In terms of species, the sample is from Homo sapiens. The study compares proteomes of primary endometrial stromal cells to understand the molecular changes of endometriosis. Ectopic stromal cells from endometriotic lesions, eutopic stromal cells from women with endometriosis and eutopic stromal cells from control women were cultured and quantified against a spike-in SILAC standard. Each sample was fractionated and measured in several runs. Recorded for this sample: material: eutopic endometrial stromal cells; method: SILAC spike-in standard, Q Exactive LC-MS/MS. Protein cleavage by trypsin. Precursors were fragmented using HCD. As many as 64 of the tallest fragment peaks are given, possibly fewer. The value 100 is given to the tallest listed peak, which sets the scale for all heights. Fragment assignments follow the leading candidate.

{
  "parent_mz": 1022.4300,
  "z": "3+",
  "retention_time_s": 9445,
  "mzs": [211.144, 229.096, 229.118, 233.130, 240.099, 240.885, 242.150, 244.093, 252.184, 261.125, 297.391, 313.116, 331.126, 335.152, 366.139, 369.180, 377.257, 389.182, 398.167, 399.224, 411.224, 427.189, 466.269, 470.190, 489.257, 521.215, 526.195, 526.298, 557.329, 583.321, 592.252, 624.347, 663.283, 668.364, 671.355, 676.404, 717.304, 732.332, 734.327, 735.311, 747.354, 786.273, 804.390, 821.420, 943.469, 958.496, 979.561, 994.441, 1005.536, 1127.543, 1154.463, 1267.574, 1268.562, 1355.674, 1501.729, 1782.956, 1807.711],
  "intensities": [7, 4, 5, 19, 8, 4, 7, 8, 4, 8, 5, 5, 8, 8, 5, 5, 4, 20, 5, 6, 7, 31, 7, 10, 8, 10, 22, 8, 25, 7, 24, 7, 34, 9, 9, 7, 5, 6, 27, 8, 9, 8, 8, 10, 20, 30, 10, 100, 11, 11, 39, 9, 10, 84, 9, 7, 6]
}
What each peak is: y2 = 335.152, y4 = 521.215, y5 = 592.252, y6 = 663.283, y7 = 734.327, y9 = 994.441, y10 = 1154.463, y11 = 1267.574, y7-NH3 = 717.304, b5-H2O = 470.190
Suggested sequence: SGLDDVEASSSYSN(+0.98)EQQLC(+57.02)PYAAAGEC(+57.02)R (very weak, 30%) or SGLDDVEASSSYSNEQ(+0.98)QLC(+57.02)PYAAAGEC(+57.02)R (very weak, 25%) or SGLDDVEASSSYSNEQQ(+0.98)LC(+57.02)PYAAAGEC(+57.02)R (very weak, 20%) or SGLDDVEASSSYSNEQQLC(+57.02)PYAAAGEC(+57.02)R with an M+1 precursor (very weak, 15%)
Protein match: E3 ubiquitin-protein ligase makorin-2 (MKRN2, Q9H000)
Position in protein: 153-180
Organism: Homo sapiens